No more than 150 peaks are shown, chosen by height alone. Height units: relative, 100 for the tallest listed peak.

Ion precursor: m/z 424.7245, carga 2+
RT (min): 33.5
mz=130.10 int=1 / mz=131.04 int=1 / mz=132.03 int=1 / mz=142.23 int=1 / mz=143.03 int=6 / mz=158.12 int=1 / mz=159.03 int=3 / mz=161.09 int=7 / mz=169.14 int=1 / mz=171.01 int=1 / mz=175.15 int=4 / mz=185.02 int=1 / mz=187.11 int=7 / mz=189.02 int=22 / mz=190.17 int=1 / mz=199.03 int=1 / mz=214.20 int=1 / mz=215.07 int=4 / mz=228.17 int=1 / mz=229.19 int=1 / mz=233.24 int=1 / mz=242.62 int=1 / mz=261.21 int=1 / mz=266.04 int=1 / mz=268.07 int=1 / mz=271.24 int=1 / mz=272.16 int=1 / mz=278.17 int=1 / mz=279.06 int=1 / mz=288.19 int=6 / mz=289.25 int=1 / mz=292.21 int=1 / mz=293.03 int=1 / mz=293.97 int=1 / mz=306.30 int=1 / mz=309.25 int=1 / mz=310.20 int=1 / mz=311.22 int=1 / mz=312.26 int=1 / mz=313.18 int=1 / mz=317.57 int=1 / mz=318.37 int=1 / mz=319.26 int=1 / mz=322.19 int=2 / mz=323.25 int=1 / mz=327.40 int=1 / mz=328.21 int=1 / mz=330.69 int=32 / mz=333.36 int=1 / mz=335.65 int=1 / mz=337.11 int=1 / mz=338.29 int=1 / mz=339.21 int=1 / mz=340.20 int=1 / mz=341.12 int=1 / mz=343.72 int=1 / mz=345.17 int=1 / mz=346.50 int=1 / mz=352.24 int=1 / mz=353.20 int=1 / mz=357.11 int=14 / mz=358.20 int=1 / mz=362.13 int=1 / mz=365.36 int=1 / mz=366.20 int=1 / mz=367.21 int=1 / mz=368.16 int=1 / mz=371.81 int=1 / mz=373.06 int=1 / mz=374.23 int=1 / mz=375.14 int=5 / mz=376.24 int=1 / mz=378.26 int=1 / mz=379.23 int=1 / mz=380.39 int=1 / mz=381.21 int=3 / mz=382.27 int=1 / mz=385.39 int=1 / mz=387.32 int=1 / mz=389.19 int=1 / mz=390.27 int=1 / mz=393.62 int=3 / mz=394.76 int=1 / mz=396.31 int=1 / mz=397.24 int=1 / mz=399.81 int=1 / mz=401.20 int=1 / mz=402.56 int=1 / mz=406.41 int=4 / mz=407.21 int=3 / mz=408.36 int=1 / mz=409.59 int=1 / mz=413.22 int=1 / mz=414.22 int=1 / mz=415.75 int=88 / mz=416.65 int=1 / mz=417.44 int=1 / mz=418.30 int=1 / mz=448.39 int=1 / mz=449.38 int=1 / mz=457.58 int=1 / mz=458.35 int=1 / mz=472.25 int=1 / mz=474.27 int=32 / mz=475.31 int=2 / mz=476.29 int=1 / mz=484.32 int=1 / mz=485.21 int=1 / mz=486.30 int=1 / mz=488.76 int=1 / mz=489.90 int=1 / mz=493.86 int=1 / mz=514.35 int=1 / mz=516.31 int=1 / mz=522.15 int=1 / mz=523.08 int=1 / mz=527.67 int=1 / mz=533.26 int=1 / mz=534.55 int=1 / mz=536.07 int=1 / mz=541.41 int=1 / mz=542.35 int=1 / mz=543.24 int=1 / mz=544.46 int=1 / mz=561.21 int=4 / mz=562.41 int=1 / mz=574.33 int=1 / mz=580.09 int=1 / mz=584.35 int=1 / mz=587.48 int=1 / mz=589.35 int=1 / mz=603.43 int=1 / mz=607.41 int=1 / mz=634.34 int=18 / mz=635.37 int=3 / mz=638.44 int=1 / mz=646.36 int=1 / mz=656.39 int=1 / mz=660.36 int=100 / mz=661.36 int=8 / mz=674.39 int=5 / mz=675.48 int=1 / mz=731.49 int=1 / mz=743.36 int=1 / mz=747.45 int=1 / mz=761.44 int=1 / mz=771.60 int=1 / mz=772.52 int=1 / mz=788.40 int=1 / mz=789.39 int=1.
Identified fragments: {"175.15": "y1 +R", "474.27": "y3 +E[Carbamidomethyl]L", "660.36": "y5 +VS", "330.69": "y5++", "381.21": "y6++ +T", "189.02": "b2 +ST", "375.14": "b4 +VS", "674.39": "b6 +E[Carbamidomethyl]L", "357.11": "b4-H2O", "161.09": "a2", "415.75": "precursor-H2O++", "358.20": "b4-H2O M+1", "376.24": "b4 M+1", "475.31": "y3 M+1", "661.36": "y5 M+1", "675.48": "b6 M+1"}
Leading candidate: STVSE[Carbamidomethyl]LR
ID confidence: 0.75

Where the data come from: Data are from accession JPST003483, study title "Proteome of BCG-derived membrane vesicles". This sample is of Mycobacterium tuberculosis variant bovis BCG origin. The sample: strain: BCG; material: membrane vesicles; extract: SDS-PAGE in-gel tryptic digest. Enzyme used for proteolysis: trypsin. Spectra were acquired on LTQ Orbitrap Velos Pro. Low-resolution MS/MS; allow 0.5 m/z on fragment masses.